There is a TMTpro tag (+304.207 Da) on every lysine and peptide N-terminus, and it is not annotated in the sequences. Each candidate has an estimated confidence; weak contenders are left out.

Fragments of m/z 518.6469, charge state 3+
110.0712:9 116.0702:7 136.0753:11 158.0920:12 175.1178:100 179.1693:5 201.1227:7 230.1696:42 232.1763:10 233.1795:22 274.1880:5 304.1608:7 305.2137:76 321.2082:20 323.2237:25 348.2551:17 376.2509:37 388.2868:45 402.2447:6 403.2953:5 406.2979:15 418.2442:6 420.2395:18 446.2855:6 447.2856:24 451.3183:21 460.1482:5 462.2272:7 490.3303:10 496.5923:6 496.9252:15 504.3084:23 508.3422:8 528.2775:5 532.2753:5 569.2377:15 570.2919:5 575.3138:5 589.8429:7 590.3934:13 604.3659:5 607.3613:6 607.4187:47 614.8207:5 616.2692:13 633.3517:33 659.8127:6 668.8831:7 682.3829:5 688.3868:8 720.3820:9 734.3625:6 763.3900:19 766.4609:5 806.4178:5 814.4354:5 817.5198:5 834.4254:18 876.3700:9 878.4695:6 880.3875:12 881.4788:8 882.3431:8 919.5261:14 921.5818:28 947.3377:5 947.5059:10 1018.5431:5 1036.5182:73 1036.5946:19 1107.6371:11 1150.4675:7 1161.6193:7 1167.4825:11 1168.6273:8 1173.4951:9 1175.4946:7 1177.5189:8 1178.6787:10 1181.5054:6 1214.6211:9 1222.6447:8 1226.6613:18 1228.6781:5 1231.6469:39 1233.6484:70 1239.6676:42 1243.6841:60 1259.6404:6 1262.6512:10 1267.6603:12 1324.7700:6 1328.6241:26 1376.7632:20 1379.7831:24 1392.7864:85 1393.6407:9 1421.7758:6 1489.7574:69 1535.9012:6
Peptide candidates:
1) AAGESNLKR (secure)
Mods: only the fixed ones
Bond coverage: 8 of 8
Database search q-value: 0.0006
Protein match: Aldehyde dehydrogenase X, mitochondrial (Aldh1b1, Q9CZS1)
Location: 275-283
Neutral mass: 1552.919 Da
Order taken from the database: none
Annotation:
158.09 y1-NH3
175.12 y1
305.21 tag ion
348.26 a1
376.25 b1
447.29 b2
504.31 b3
589.84 y8^2
590.39 y2-NH3
607.42 y2
633.35 b4
720.38 b5
817.52 y4-NH3
834.43 b6
921.58 y5
947.51 b7
1107.64 y7
1178.68 y8

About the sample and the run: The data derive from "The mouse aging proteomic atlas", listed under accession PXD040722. Source organism: Mus musculus. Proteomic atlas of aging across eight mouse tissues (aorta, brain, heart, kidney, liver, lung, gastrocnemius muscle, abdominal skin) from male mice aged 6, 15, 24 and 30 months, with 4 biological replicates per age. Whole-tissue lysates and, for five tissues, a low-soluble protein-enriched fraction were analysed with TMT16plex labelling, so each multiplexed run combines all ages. Conditions of this sample: strain: C57BL/6J; genotype: wild type; mixed in run: ages 6, 15, 24 and 30 months. Enzyme used for proteolysis: trypsin. Data acquired on Orbitrap Fusion Lumos.